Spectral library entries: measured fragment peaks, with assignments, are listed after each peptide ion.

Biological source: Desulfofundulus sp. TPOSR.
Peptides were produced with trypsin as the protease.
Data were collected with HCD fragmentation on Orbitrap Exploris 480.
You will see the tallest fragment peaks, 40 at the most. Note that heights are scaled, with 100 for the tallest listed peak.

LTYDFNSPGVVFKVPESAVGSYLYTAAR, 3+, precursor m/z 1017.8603
129.10	23	?
136.08	30	Y immonium
187.15	14	a(2)
215.14	19	b(2)
276.17	12	int. FK
375.24	9	int. VFK
380.15	11	int. TYD
474.31	8	int. VVFK
493.23	15	b(4)
581.31	14	y(5)
628.38	16	int. PGVVFK
694.39	12	y(6)
709.45	10	?
727.46	20	?
742.88	16	y(14)++
743.38	18	y(14)++ M+1
814.49	8	?
841.37	9	b(7)
857.46	12	y(7)
928.53	8	?
930.49	8	?
944.48	14	y(8)
1001.51	61	y(9)
1100.58	26	y(10)
1106.11	35	y(21)++
1107.58	8	?
1149.62	14	y(22)++
1150.12	25	y(22)++ M+1
1150.60	12	?
1171.62	9	y(11)
1206.63	19	y(23)++
1258.65	17	y(12)
1280.20	8	?
1280.67	16	?
1337.69	13	y(25)++
1419.22	13	y(26)++
1484.75	100	y(14)
1567.82	8	b(14)
1568.82	10	b(14) M+1
1583.83	11	y(15)
Certainty: 99%

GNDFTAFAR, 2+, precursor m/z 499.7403
120.08	24	F immonium
127.05	18	?
129.10	6	?
155.05	13	b(2)-NH3
155.08	4	?
169.13	8	?
172.07	29	b(2)
175.12	17	y(1)
198.09	4	?
201.12	13	?
217.14	6	?
229.13	5	?
235.11	6	?
246.16	9	y(2)
252.06	4	?
269.09	4	b(3)-H2O
270.07	13	b(3)-NH3
287.10	28	b(3)
314.12	4	?
371.14	14	?
376.20	4	y(3)-NH3
377.73	18	?
389.15	21	?
393.23	22	y(3)
464.26	48	y(4)
473.22	4	?
482.73	4	?
521.28	5	?
532.33	4	?
539.33	4	?
565.31	100	y(5)
643.38	5	?
657.41	10	?
658.37	12	?
694.37	4	y(6)-H2O
712.38	43	y(6)
754.46	19	?
771.45	11	?
809.40	4	y(7)-H2O
827.41	46	y(7)
Certainty: 99%

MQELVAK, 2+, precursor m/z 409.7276
104.05	59	M immonium
120.08	12	?
129.10	100	y(1)-H2O
130.09	8	y(1)-NH3
147.11	14	y(1)
149.07	15	?
171.15	43	?
175.12	11	?
183.15	7	?
199.14	12	?
218.15	17	y(2)
228.17	8	?
233.17	7	?
243.08	6	b(2)-NH3
258.15	5	?
260.11	9	b(2)
276.16	5	?
288.20	58	?
317.22	11	y(3)
335.20	5	y(6)-H2O++
371.19	6	int. QEL
401.73	5	?
430.24	8	?
430.30	7	y(4)
443.18	5	?
460.30	10	?
464.76	8	?
492.23	8	?
532.29	59	?
542.31	9	?
559.35	26	y(5)
568.35	5	?
589.28	33	?
655.39	6	?
669.40	5	y(6)-H2O
670.38	24	y(6)-NH3
687.41	21	y(6)
719.39	14	?
799.42	24	?
800.43	43	?
Certainty: 99%